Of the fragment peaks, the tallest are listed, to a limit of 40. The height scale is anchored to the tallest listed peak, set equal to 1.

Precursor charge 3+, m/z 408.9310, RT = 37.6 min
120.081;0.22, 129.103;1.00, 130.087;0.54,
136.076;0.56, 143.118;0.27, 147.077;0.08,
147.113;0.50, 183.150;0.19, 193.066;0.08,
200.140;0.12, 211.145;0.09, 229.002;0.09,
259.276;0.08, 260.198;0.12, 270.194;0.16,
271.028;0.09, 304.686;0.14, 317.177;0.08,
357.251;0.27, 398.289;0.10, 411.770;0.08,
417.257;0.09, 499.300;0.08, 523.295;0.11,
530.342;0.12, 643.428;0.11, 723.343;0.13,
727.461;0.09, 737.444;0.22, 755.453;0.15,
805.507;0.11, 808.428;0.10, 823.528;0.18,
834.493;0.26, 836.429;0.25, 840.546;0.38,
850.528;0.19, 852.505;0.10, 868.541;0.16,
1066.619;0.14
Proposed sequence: RLKQQTIPLK [99%]
Modified residues: none
Share of listed intensity explained: 50%
Bonds covered: 6 of 9
Source protein: HAUS augmin-like complex subunit 1 (HAUS1, Q96CS2)
Location: 226-235
Organism: Homo sapiens
Observed mass: 1223.771 Da
Order not shown by the fragments: R1-L2, Q4-T6
Peaks accounted for: 129.10 = y1-H2O, 130.09 = y1-NH3, 147.11 = y1, 260.20 = y2, 270.19 = b2, 357.25 = y3, 398.29 = b3, 727.46 = a6, 737.44 = b6-H2O, 755.45 = b6, 840.55 = a7, 850.53 = b7-H2O, 868.54 = b7

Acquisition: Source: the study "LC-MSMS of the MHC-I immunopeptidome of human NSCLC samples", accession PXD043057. Organism of origin: Homo sapiens. Proteogenomic study of the MHC class I immunopeptidome of primary non-small cell lung cancer tumors, using sample-specific RNA-seq databases to identify MHC I-associated peptides and classify them as mutated or unmutated tumor antigens. All runs are tumor samples from individual patients, some injected twice, with no treatment or control groups. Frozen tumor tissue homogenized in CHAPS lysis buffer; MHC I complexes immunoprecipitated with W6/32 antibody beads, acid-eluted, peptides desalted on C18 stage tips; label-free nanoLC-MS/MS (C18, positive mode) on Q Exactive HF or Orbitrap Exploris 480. Experimental condition: material: lung tumor tissue; clinical group: non-small cell lung carcinoma; extract: MHC class I immunoprecipitation (W6/32), eluted peptides. No digest: the peptides were measured without adding a protease.